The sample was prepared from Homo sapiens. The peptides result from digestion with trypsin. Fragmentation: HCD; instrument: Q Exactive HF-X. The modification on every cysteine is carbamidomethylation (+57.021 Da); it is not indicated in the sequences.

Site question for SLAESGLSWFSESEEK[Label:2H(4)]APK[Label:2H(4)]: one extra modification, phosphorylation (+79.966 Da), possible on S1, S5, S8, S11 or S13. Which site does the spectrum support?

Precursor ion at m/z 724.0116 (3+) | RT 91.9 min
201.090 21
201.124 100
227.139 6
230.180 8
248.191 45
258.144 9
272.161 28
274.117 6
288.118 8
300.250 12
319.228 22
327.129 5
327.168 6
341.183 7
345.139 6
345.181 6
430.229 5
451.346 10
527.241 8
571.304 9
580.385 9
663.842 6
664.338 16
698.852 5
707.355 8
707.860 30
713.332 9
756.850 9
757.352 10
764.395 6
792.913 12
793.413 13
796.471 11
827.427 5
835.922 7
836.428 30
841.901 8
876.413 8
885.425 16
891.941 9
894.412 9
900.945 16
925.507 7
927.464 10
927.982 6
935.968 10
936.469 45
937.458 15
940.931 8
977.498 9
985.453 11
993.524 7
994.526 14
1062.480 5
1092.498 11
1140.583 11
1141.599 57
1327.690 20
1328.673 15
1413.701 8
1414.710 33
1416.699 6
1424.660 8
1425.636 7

S11 carries the modification: SLAESGLSWFS[Phospho]ESEEK[Label:2H(4)]APK[Label:2H(4)]. y7 at 796.471 and y8 at 925.507 can be explained by S11 but not by S13. Take y11^2 at 713.332, y9 at 1092.498 and y11 at 1425.636: this evidence fits S11 and not S8. A fit to y11^2 at 713.332, y12^2 at 756.850 and y9 at 1092.498 is obtained with S11 and not with S5.

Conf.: very strong
Ions assigned: {"201.124": "b2", "230.180": "y2-H2O", "248.191": "y2", "258.144": "int SGL", "272.161": "b3", "274.117": "int SW", "288.118": "int AES", "319.228": "y3", "345.139": "int AESG", "451.346": "y4", "527.241": "b6-H2O", "571.304": "y10-H3PO4^2", "580.385": "y5", "664.338": "y11-H3PO4^2", "707.860": "y12-H3PO4^2", "713.332": "y11^2", "756.850": "y12^2", "757.352": "y12^2 isotope", "764.395": "y13-H3PO4^2", "792.913": "y14-H3PO4^2", "793.413": "y14-H3PO4^2 isotope", "796.471": "y7", "836.428": "y15-H3PO4^2", "841.901": "y14^2", "876.413": "y15-H2O^2", "885.425": "y15^2", "900.945": "y16-H3PO4^2", "925.507": "y8", "936.469": "y17-H3PO4^2", "940.931": "y16-H2O^2", "985.453": "y17^2", "994.526": "y9-H3PO4", "1092.498": "y9", "1141.599": "y10-H3PO4", "1327.690": "y11-H3PO4", "1414.710": "y12-H3PO4", "1425.636": "y11"}